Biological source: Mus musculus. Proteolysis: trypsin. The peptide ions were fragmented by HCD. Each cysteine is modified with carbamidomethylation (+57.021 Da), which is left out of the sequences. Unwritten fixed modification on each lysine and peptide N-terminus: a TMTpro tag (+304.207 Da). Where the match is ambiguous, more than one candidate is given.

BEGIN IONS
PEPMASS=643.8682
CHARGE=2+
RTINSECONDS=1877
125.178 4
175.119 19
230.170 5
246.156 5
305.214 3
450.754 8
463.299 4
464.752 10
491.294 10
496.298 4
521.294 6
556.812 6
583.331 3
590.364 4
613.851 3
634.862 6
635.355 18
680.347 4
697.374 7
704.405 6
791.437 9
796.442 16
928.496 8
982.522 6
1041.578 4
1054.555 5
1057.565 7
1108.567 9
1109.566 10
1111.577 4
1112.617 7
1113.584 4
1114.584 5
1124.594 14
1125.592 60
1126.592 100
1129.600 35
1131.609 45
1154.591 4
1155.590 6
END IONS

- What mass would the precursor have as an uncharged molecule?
  Result 1285.722 Da; calc: (m/z − 1.00728) × 2.

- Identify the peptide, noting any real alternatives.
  {"WVNSHLAR": "99%"}

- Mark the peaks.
  y1 175.119 | y2 246.156 | tag ion 305.214 | a1 463.299 | b5++ 464.752 | b1 491.294 | y4 496.298 | b6++ 521.294 | b7++ 556.812 | y5 583.331 | b2 590.364 | parent-H2O++ 634.862 | parent-NH3++ 635.355 | y6-NH3 680.347 | y6 697.374 | b3 704.405 | b4 791.437 | y7 796.442 | b5 928.496 | b6 1041.578 | b7 1112.617

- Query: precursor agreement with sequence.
  m/z calculated: 643.8681. Resulting error: +0.2 ppm.

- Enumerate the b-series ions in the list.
  b1, b2, b3, b4, b5, b6 and b7.

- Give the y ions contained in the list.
  y1, y2, y4, y5, y6 and y7.

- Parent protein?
  Spectrin beta chain, erythrocytic (Sptb, P15508), residues 63 to 70; the same sequence is also encoded elsewhere (other genes: 3).